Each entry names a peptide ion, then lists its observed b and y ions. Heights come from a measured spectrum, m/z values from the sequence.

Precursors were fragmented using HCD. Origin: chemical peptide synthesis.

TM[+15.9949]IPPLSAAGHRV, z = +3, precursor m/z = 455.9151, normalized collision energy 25
118.086 1 y1
206.127 1 y3^2
234.638 2 y4^2
249.090 29 b2
270.156 4 y5^2
274.187 1 y2
305.675 3 y6^2
349.191 5 y7^2
362.174 7 b3
411.246 2 y3
454.259 8 y9^2
459.227 5 b4
468.268 12 y4
502.785 100 y10^2
539.305 10 y5
556.280 4 b5
559.327 21 y11^2
610.342 5 y6
632.845 1 y12^2
669.364 2 b6
697.374 8 y7
756.396 2 b7
810.458 1 y8
827.433 1 b8
907.511 6 y9
1004.564 1 y10

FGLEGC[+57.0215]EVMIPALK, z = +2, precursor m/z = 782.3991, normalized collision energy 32
147.113 6 y1
205.097 17 b2
260.197 11 y2
318.181 12 b3
331.234 5 y3
428.287 100 y4
447.224 4 b4
504.245 1 b5
530.780 1 y9^2
541.371 11 y5
664.276 1 b6
672.411 13 y6
680.354 1 y12^2
771.480 8 y7
793.319 2 b7
892.387 3 b8
900.522 6 y8
1023.427 3 b9
1060.553 4 y9
1117.574 17 y10
1136.511 1 b10
1246.617 7 y11
1304.601 1 b12
1416.723 1 y13

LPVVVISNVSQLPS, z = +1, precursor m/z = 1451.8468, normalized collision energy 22
508.349 4 b5
621.433 4 b6
708.465 2 b7
822.508 3 b8
831.421 1 y8
921.577 18 b9
944.505 1 y9
1008.609 4 b10
1043.573 1 y10
1136.667 26 b11
1249.751 100 b12
1346.804 1 b13

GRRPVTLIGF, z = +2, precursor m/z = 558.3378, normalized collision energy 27
166.086 79 y1
223.108 68 y2
336.192 17 y3
370.231 23 b3
390.746 52 b7^2
447.288 100 b8^2
475.798 36 b9^2
550.324 18 y5
746.445 26 y7
902.546 14 y8

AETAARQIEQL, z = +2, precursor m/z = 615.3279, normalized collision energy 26
132.102 12 y1
201.087 56 b2
260.160 46 y2
302.135 21 b3
364.688 4 b7^2
373.172 7 b4
389.203 15 y3
421.230 7 b8^2
444.209 3 b5
485.751 24 b9^2
502.287 2 y4
515.288 6 y9^2
549.781 23 b10^2
579.809 1 y10^2
600.310 12 b6
630.346 2 y5
728.369 18 b7
786.447 12 y6
841.453 67 b8
857.484 20 y7
928.521 19 y8
970.495 100 b9
1029.569 31 y9
1098.554 15 b10

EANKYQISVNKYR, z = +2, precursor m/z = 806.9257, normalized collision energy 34
175.119 17 y1
201.087 10 b2
315.130 10 b3
338.182 11 y2
424.219 1 b7^2
440.256 1 y7^2
443.225 7 b4
466.277 7 y3
504.285 2 y8^2
580.320 16 y4
585.817 3 y9^2
606.288 17 b5
649.864 15 y10^2
679.389 10 y5
706.886 10 y11^2
734.347 8 b6
742.404 5 y12^2
766.421 69 y6
847.431 3 b7
879.505 52 y7
1007.563 92 y8
1170.627 100 y9
1298.722 8 y10
1412.765 4 y11

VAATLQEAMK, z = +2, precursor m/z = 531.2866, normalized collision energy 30
147.113 39 y1
171.113 100 b2
242.150 22 b3
278.153 6 y2
343.198 10 b4
349.190 11 y3
360.191 5 y6^2
410.715 5 y7^2
446.234 14 y8^2
478.233 14 y4
481.752 4 y9^2
606.292 24 y5
719.376 36 y6
820.423 49 y7
891.460 97 y8
962.498 41 y9

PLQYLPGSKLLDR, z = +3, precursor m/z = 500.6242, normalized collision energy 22
175.119 8 y1
211.144 33 b2
258.661 2 y4^2
322.708 1 y5^2
339.203 15 b3
403.230 4 y3
443.261 22 y8^2
499.803 10 y9^2
502.266 5 b4
516.314 6 y4
549.321 2 b10^2
581.335 38 y10^2
615.350 7 b5
645.364 100 y11^2
663.377 6 b12^2
701.906 32 y12^2
788.462 1 y7
856.456 1 b8
885.515 8 y8